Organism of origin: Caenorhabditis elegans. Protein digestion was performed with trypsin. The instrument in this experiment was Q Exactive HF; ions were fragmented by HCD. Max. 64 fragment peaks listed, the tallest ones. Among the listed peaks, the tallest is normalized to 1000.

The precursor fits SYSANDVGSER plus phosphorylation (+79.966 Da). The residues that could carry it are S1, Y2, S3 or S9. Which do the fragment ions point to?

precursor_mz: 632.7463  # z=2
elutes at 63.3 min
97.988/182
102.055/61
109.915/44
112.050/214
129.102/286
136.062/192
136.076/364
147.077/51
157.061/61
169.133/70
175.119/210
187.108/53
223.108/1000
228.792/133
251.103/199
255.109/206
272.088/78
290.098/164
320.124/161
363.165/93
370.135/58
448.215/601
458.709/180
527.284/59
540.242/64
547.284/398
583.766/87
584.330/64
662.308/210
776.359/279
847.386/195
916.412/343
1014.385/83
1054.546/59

Compatible with b(2) at 251.103 and y(9) at 1014.385: S3. Not compatible: Y2. Ion evidence (b(2) at 251.103 and y(9) at 1014.385) fits S3, not S1. The ion evidence from y(4) at 448.215, y(5) at 547.284 and y(7) at 776.359 matches a modified S3 and not a modification on S9. The modification sits at S3, so the peptide is SYS[+79.9663]ANDVGSER.

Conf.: firm, 99%
Explained peaks:
ion	m/z
Imm-E	102.055
Imm-Y	136.076
y(1)	175.119
a(2)	223.108
b(2)	251.103
b(3)-H3PO4	320.124
y(4)	448.215
y(9)-H3PO4++	458.709
y(10)-H3PO4++	540.242
y(5)	547.284
precursor-H3PO4++	583.766
y(6)	662.308
y(7)	776.359
y(8)	847.386
y(9)-H3PO4	916.412
y(9)	1014.385